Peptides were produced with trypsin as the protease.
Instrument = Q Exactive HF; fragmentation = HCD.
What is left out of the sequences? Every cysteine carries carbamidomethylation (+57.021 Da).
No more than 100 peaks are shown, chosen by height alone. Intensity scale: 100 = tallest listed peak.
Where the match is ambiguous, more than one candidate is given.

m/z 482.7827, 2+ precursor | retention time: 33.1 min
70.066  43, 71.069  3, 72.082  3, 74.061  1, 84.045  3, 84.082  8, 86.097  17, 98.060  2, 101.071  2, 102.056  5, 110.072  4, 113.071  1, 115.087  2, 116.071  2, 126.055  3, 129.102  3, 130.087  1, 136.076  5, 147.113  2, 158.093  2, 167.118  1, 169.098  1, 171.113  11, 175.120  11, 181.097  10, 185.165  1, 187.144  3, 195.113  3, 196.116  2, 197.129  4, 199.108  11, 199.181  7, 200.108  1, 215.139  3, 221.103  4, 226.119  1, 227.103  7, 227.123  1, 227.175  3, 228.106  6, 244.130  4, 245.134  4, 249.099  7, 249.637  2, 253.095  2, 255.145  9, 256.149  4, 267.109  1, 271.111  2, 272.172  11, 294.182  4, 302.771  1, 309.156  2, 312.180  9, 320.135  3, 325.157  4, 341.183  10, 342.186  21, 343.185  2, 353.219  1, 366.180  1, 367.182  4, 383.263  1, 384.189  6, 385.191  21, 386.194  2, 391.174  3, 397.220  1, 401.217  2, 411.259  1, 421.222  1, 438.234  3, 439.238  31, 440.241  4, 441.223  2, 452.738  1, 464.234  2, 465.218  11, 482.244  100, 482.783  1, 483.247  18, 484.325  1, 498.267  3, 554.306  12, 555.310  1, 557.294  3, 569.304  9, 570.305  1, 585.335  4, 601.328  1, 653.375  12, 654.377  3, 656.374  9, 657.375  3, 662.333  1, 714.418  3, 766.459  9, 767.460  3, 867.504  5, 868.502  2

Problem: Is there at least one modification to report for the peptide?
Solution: Negative.

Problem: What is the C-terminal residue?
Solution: Arginine (R)

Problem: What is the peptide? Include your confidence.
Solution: PTLVIEHR (prob. 99%)

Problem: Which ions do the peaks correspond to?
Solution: 175.120 y1; 312.180 y2; 441.223 y3; 554.306 y4; 653.375 y5; 766.459 y6; 867.504 y7; 199.108 b2; 411.259 b4; 158.093 y1-NH3; 181.097 b2-H2O; 294.182 b3-H2O; 171.113 a2; 482.783 precursor^2+; 70.066 imm. P; 72.082 imm. V; 74.061 imm. T; 84.045 imm. E-H2O; 86.097 imm. L/I; 102.056 imm. E; 110.072 imm. H; 71.069 imm. P M+1; 555.310 y4 M+1; 654.377 y5 M+1; 767.460 y6 M+1; 868.502 y7 M+1

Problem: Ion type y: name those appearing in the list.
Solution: y1, y2, y3, y4, y5, y6 and y7.

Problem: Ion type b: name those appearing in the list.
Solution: b2 and b4.

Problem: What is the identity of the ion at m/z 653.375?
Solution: m/z 653.375: y5, the last 5 residues (VIEHR), charge 1+.